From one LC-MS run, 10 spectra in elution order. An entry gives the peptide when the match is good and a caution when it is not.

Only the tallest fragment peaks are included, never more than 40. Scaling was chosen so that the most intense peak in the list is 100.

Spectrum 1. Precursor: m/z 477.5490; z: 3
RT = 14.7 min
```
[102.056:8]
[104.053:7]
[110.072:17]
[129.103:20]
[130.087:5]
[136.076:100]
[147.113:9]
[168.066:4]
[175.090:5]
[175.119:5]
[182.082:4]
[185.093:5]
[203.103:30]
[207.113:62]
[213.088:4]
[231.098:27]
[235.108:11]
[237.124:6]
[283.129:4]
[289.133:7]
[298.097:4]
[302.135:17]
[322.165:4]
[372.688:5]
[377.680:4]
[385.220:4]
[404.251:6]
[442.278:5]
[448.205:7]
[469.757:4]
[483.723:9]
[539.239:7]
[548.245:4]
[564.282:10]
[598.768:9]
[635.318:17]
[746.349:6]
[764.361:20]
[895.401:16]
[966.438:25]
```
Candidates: not identified

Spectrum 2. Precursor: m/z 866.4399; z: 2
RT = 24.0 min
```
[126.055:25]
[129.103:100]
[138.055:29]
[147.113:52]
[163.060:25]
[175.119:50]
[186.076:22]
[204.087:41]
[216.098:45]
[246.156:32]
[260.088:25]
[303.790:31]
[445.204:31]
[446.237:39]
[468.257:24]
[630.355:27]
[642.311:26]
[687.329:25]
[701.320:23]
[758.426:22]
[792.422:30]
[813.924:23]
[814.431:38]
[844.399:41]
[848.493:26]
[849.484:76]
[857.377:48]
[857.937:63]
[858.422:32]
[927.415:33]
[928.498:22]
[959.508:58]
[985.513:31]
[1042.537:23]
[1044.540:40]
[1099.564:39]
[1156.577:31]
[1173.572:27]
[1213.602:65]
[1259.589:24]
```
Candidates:
  KNSDLETANQALNNAK picked at isotope +1 [90%]
Explained peaks: 129.103 y1-H2O; 147.113 y1; 445.204 b4; 446.237 y4; 630.355 y6; 687.329 b6; 758.426 y7; 1044.540 y10; 1156.577 y11-NH3; 1173.572 y11

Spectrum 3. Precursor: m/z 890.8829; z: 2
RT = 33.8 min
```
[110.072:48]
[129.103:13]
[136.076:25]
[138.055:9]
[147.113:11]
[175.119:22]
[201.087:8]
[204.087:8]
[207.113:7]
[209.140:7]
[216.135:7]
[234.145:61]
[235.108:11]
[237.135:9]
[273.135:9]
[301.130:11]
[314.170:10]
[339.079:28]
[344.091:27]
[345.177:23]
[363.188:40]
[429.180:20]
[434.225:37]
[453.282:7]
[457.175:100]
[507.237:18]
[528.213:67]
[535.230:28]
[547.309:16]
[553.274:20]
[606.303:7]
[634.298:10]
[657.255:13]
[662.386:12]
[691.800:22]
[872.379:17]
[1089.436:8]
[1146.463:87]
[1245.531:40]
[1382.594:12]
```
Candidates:
  AYYHVGC[+57.0215]FNDNTYR picked at isotope +1 [99%]
Explained peaks: 110.072 imm H; 136.076 imm Y; 175.119 y1; 207.113 a2; 235.108 b2; 507.237 a4; 535.230 b4; 553.274 y4; 606.303 a5; 634.298 b5; 691.800 y11 2+; 1089.436 y8; 1146.463 y9; 1245.531 y10; 1382.594 y11

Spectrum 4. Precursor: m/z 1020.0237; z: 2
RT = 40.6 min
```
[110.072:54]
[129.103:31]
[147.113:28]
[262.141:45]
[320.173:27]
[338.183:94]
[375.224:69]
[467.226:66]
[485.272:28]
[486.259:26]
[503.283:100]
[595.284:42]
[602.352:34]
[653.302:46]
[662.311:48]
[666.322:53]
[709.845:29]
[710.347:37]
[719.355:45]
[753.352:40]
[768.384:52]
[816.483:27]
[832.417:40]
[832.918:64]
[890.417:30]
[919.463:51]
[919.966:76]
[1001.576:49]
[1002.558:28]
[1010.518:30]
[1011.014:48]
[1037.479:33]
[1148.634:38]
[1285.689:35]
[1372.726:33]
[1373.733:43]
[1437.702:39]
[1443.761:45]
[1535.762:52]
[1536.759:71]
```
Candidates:
  SLHEQASHFGQTLVQLDK picked at isotope +1 [99%]
Explained peaks: 110.072 imm H; 129.103 y1-H2O; 147.113 y1; 262.141 y2; 320.173 b3-H2O; 338.183 b3; 375.224 y3; 467.226 b4; 485.272 y4-H2O; 486.259 y4-NH3; 503.283 y4; 595.284 b5; 602.352 y5; 653.302 b12-H2O 2+; 662.311 b12 2+; 666.322 b6; 709.845 b13-H2O 2+; 710.347 b13-H2O 2+ M+1; 753.352 b7; 768.384 b14 2+; 816.483 y7; 832.417 b15 2+; 832.918 b15 2+ M+1; 890.417 b8; 919.463 y16 2+; 919.966 y16 2+ M+1; 1010.518 prec-H2O 2+; 1011.014 prec-NH3 2+; 1037.479 b9; 1148.634 y10; 1285.689 y11; 1372.726 y12; 1373.733 y12 M+1; 1443.761 y13; 1535.762 b14; 1536.759 b14 M+1

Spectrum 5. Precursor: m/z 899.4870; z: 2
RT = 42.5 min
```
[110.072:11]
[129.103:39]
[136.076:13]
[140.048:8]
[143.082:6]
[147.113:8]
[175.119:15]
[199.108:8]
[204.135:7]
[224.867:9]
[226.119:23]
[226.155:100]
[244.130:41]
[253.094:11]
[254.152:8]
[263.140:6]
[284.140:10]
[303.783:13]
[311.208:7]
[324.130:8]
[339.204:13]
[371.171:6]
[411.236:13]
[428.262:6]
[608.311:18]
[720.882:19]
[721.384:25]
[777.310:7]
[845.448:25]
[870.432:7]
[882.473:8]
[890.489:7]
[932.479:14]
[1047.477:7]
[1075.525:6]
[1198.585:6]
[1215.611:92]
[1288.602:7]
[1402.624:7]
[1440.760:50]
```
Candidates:
  AATLPKPWSPSALSTNR picked at isotope +1 [90%]
Explained peaks: 143.082 b2; 175.119 y1; 226.119 b3-H2O; 226.155 internal PK; 244.130 b3; 284.140 internal PW; 339.204 b4-H2O; 371.171 internal PWS; 608.311 y11 2+; 720.882 y13 2+; 721.384 y13 2+ M+1; 845.448 y8; 932.479 y9; 1198.585 y11-NH3; 1215.611 y11; 1440.760 y13

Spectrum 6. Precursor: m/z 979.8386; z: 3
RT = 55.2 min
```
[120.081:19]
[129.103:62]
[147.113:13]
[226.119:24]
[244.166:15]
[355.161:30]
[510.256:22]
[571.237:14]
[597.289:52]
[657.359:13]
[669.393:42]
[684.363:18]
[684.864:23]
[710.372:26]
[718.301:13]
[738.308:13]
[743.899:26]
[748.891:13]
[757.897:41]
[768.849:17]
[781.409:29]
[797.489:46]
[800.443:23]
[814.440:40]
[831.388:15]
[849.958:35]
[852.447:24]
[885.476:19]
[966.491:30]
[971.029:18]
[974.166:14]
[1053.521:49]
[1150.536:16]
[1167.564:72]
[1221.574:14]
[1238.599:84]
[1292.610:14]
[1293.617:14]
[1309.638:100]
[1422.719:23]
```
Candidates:
  KLGEQLKPQESEFLAANSNAALSSFEK picked at isotope +1 [99%]
Explained peaks: 120.081 imm F; 129.103 y1-H2O; 147.113 y1; 226.119 internal PQ; 355.161 internal PQE; 510.256 y4; 571.237 internal PQESE; 597.289 y5; 669.393 b6; 684.363 b12 2+; 684.864 b12 2+ M+1; 710.372 y6; 718.301 internal PQESEF; 748.891 b13-H2O 2+; 757.897 b13 2+; 781.409 y7; 797.489 b7; 814.440 b14 2+; 849.958 b15 2+; 852.447 y8; 885.476 b16 2+; 966.491 y9; 1053.521 y10; 1150.536 y11-NH3; 1167.564 y11; 1221.574 y12-NH3; 1238.599 y12; 1292.610 y13-NH3; 1293.617 y13-NH3 M+1; 1309.638 y13; 1422.719 y14

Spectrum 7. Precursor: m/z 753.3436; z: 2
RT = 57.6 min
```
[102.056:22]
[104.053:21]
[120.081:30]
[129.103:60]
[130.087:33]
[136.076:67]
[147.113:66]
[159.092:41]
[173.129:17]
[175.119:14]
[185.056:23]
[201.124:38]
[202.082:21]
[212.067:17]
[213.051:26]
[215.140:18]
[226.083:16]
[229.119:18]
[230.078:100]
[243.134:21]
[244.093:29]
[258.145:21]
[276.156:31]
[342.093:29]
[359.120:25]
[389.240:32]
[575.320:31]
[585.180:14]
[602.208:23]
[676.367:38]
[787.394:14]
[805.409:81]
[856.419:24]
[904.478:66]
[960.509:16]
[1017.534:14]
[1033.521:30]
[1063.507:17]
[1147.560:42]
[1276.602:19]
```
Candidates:
  DNENEVETWLEK [99%]
Explained peaks: 102.056 imm E; 129.103 y1-H2O; 130.087 y1-NH3; 147.113 y1; 159.092 imm W; 201.124 internal EV-CO; 202.082 a2; 212.067 b2-H2O; 213.051 b2-NH3; 215.140 internal LE-CO; 226.083 internal NE-H2O; 229.119 internal EV; 230.078 b2; 243.134 internal LE; 244.093 internal NE; 258.145 y2-H2O; 276.156 y2; 342.093 b3-NH3; 359.120 b3; 389.240 y3; 575.320 y4; 585.180 b5-NH3; 602.208 b5; 676.367 y5; 787.394 y6-H2O; 805.409 y6; 904.478 y7; 1033.521 y8; 1147.560 y9; 1276.602 y10

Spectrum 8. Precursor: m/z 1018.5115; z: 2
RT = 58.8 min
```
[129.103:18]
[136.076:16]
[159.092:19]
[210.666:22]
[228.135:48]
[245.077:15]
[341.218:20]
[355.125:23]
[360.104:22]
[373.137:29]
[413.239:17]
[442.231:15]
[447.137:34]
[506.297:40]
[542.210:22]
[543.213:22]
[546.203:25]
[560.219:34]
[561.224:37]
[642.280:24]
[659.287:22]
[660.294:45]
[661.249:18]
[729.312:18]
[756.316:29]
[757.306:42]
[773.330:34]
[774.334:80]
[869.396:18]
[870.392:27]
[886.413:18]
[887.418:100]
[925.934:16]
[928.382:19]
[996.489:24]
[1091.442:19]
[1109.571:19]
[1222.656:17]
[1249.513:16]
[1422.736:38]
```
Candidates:
  ENELQAELLNAYK[+57.0215]MNAK [25%]
  ENELQAELLNAYKM[+57.0215]NAK [10%]
  something unlisted [65%]
The peaks do not settle the modification site.
Explained peaks, assuming the first: 129.103 y1-H2O; 136.076 imm Y; 355.125 b3-H2O; 373.137 b3; 996.489 y8; 1109.571 y9; 1222.656 y10; 1422.736 y12

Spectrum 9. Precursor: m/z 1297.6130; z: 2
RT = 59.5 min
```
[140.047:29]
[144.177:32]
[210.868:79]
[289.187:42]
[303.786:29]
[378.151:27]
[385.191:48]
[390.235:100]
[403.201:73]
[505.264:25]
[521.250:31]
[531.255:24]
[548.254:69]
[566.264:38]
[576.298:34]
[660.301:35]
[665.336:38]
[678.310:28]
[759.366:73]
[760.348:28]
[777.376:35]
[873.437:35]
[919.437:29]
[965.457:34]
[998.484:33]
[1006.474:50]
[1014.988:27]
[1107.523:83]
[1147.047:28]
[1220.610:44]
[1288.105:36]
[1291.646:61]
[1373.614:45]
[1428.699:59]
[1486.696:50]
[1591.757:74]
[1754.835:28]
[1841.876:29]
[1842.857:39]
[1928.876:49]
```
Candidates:
  AVMTYVSSYYHALTSSQQADTAAK picked at isotope +1 [90%]
Explained peaks: 289.187 y3; 385.191 b4-H2O; 390.235 y4; 403.201 b4; 505.264 y5; 548.254 b5-H2O; 566.264 b5; 576.298 y6; 665.336 b6; 678.310 b12-H2O 2+; 919.437 y9; 1006.474 y10; 1107.523 y11; 1220.610 y12; 1288.105 prec-H2O 2+; 1291.646 y13; 1373.614 b12; 1428.699 y14; 1486.696 b13; 1591.757 y15; 1754.835 y16; 1841.876 y17; 1928.876 y18

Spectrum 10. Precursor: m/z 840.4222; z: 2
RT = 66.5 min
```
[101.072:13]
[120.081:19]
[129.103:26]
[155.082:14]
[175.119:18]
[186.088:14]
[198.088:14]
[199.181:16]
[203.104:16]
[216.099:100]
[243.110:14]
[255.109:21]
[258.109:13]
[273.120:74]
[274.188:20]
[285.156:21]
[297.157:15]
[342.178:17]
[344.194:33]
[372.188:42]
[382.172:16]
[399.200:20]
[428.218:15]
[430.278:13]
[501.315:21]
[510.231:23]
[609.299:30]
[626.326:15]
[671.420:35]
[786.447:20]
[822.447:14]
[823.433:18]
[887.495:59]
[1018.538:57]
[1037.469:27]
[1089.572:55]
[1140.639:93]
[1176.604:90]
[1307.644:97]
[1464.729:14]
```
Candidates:
  NTGVMSAMTDAVAGVVR picked at isotope +1 [99%]
Explained peaks: 175.119 y1; 198.088 b2-H2O; 216.099 b2; 255.109 b3-H2O; 273.120 b3; 274.188 y2; 344.194 a4; 372.188 b4; 430.278 y4; 501.315 y5; 671.420 y7; 786.447 y8; 887.495 y9; 1018.538 y10; 1089.572 y11; 1176.604 y12; 1307.644 y13

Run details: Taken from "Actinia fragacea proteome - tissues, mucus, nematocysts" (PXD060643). In terms of species, the sample is from Actinia fragacea. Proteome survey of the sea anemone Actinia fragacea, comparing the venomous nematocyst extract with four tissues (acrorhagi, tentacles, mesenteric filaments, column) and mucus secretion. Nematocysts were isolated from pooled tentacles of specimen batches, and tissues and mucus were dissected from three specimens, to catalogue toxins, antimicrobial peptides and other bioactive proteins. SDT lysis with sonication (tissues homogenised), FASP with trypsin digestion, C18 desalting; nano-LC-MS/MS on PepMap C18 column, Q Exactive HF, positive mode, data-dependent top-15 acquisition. The sample: extract: SDT buffer protein extract, trypsin digest. Proteins were subjected to digestion with trypsin. Fragment spectra were generated by HCD and measured on Q Exactive HF.